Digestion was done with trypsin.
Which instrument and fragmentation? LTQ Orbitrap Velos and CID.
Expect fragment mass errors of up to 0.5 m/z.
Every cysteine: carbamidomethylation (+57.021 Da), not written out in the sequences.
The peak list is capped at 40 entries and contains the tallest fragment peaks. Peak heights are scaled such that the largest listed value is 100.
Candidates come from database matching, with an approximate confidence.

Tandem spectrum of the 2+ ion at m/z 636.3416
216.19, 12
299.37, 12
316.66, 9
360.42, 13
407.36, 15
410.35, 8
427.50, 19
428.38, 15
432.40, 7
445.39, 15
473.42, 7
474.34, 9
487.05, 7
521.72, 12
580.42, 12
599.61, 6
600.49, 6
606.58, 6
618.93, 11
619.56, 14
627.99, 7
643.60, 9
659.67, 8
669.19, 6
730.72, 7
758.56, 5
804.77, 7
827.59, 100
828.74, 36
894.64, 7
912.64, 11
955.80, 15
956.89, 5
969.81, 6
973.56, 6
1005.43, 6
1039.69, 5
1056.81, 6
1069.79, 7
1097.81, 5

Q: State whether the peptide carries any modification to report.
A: No modifications to list.

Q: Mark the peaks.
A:
* 360.42 = y3 +GQR
* 473.42 = y4 +I
* 827.59 = y8
* 955.80 = y9 +Q
* 1056.81 = y10 +T
* 216.19 = b2 +SQ
* 445.39 = b4 +TQ
* 599.61 = b6 +PG
* 912.64 = b9 +SLI
* 969.81 = b10 +G
* 1097.81 = b11 +Q
* 1039.69 = y10-NH3
* 299.37 = b3-H2O
* 894.64 = b9-H2O
* 1069.79 = a11
* 828.74 = y8 isotope
* 956.89 = y9 isotope

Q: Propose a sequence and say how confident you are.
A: SQTQPGSLIGQR
Confidence in the match: near certain, 99%